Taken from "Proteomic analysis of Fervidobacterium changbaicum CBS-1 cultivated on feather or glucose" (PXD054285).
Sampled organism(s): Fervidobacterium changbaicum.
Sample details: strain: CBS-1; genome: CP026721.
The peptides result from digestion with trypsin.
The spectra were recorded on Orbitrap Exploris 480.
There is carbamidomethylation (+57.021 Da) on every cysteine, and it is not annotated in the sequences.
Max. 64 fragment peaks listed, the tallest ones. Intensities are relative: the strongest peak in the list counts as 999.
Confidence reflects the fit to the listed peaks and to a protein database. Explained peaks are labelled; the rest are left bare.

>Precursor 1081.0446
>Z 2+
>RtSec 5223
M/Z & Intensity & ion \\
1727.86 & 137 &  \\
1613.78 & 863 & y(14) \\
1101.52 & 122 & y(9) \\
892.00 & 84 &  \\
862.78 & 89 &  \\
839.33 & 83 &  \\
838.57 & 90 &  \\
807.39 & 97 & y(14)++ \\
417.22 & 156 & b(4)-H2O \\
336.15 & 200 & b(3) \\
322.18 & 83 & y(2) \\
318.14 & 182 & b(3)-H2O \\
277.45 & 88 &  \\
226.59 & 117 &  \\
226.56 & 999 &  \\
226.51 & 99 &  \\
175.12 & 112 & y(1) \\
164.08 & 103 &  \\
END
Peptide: YATVLPSTVQGLETSEYFR
Certainty: probable
Modified residues: none
Mass error: +0.3 ppm
Intensity explained: 49%
Bonds covered: 5 of 18